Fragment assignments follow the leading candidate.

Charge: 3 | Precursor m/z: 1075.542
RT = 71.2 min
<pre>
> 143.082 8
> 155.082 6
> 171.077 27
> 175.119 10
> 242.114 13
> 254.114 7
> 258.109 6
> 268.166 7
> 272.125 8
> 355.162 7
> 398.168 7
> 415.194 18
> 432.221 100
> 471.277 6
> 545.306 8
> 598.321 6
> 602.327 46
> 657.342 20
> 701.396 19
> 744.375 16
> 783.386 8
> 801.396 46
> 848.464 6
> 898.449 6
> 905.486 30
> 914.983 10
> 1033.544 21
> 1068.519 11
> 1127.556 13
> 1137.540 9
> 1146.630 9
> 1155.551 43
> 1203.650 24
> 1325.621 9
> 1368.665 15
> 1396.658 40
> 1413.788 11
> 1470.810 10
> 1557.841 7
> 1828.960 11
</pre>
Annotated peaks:
int(P[Oxidation]G-CO): 143.082
int(GP): 155.082
int(P[Oxidation]G): 171.077
y1: 175.119
int(PSG): 242.114
int(P[Oxidation]GT-H2O): 254.114
int(P[Oxidation]GS): 258.109
int(GPL): 268.166
int(P[Oxidation]GT): 272.125
int(SGPP[Oxidation]): 355.162
y4-NH3: 415.194
y4: 432.221
b3: 471.277
y5: 545.306
y6: 602.327
b5: 657.342
y7: 701.396
b6: 744.375
b7-H2O: 783.386
b7: 801.396
y8: 848.464
b8: 898.449
y9: 905.486
y19^2: 914.983
y10: 1033.544
b10: 1068.519
a11: 1127.556
b11-H2O: 1137.540
y11: 1146.630
b11: 1155.551
y12: 1203.650
b13: 1325.621
y30-H2O^2: 1368.665
b14: 1396.658
y14: 1413.788
y15: 1470.810
y16: 1557.841
y19: 1828.960
Candidate: [TMT6plex]-GPSGESGPP[Oxidation]GSP[Oxidation]GAP[Oxidation]GTSGPLGLQGFVGLP[Oxidation]GSR
Certainty: 75%
Competing matches: none of these, probability 25%
Neutral mass: 3223.604 Da

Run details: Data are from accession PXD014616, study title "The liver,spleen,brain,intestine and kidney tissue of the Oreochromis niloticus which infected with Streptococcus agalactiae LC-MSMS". The sample derives from Oreochromis niloticus niloticus. Experimental condition: fraction: 5. Proteolytic enzyme: trypsin. Instrument used: Q Exactive. Fragmentation used: HCD.